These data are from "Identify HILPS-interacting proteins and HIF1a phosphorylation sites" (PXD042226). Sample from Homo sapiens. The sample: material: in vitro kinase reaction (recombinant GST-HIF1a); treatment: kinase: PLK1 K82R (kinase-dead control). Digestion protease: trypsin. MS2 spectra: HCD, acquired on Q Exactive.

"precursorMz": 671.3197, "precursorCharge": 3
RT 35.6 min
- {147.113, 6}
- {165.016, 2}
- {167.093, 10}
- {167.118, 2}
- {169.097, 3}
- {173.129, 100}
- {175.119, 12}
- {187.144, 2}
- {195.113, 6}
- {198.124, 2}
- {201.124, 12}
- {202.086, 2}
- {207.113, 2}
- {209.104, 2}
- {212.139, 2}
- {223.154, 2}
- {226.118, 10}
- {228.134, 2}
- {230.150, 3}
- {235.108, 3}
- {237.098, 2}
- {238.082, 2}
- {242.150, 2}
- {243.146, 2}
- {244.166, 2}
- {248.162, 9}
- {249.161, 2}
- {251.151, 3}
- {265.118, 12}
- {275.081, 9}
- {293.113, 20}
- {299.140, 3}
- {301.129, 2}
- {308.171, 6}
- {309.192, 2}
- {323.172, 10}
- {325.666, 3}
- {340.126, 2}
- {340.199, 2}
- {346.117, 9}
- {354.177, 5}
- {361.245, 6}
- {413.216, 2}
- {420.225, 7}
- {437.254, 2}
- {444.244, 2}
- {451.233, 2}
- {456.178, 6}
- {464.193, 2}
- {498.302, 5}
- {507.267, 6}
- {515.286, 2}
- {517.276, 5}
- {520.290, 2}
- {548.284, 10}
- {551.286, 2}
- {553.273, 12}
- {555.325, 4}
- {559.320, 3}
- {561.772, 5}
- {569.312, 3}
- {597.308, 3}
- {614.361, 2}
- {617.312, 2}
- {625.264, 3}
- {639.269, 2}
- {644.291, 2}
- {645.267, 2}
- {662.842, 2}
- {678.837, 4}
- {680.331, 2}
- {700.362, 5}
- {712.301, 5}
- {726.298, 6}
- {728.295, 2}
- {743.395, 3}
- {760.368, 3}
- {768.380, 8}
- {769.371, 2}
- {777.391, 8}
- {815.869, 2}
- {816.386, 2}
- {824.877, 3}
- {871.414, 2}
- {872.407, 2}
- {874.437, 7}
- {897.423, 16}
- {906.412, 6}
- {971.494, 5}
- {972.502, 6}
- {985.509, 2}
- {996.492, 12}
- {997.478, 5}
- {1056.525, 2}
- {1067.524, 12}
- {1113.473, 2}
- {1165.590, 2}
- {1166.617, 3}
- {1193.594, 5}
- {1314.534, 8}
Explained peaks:
* 173.13 = a2
* 897.42 = y14-H2O²⁺
* 201.12 = b2
* 248.16 = y2
* 456.18 = internal YEY
* 147.11 = y1
* 361.25 = y3
* 906.41 = y14²⁺
* 561.77 = b9-H2O²⁺
* 700.36 = y6
* 1193.59 = y10
* 498.30 = y4
* 678.84 = y11²⁺
* 760.37 = y12²⁺
* 230.15 = y2-H2O
* 597.31 = y10²⁺
* 824.88 = y13²⁺
* 872.41 = y7
* 985.51 = y8
* 1056.53 = y9
* 816.39 = y13-NH3²⁺
* 815.87 = y13-H2O²⁺
* 340.13 = internal SDH
* 464.19 = internal YYH
Potential peptides:
- SIYEYYHALD[Carbamidomethyl]SDHLTK (85%)
Calculated mass: 2010.9323 Da
Share of listed intensity explained: 38%
Cleavages seen: 13 of 15
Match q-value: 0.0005
From protein: Hypoxia-inducible factor 1-alpha (HIF1A, Q16665)
Residues whose order the peaks leave open: S1-I2, S11-D12